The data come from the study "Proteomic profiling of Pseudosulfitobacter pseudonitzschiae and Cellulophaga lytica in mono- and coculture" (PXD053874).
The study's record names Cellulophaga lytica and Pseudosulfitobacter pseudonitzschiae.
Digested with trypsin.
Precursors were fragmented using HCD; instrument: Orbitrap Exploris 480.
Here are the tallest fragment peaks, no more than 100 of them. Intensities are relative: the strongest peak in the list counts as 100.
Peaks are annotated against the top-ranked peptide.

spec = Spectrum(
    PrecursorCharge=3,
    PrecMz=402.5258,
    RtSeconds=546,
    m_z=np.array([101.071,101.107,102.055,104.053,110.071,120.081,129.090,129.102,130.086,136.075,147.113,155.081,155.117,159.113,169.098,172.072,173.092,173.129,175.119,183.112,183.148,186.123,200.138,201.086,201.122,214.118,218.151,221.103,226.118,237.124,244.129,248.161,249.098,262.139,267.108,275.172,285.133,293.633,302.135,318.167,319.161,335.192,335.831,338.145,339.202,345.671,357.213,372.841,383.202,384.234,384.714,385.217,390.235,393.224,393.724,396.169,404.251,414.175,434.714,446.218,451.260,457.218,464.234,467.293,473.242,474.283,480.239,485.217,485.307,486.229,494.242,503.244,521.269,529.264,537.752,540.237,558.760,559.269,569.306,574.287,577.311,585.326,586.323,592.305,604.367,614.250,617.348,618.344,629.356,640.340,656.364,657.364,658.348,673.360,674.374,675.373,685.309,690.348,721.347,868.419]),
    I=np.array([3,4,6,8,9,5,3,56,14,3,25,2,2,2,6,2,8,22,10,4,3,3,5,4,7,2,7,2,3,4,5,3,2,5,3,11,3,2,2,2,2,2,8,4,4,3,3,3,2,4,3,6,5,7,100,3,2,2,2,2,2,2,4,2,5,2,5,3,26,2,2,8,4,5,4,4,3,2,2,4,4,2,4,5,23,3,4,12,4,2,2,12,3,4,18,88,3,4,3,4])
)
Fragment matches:
101.107 imm. K
102.055 imm. E
104.053 imm. M
110.071 imm. H
120.081 imm. F
129.102 y1-H2O
130.086 y1-NH3
147.113 y1
173.092 a2
201.086 b2
244.129 y2-H2O
262.139 y2
335.831 y8+++
338.145 b3
390.235 y3
434.714 y7++
457.218 a4
485.217 b4
494.242 y8-H2O++
503.244 y8++
521.269 y4
558.760 y9-H2O++
592.305 y5
614.250 b5
721.347 y6
868.419 y7
Hits: {"AEHFEAMKDK": "confident, 99%"}
Formula: C52H80N14O17S
Theoretical neutral mass: 1204.5547 Da
Mass error: +0.8 ppm
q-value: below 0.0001
Source protein: Adenosylhomocysteinase (ahcY, F0RE81)
Residues: 290-299
Measured neutral mass: 1204.556 Da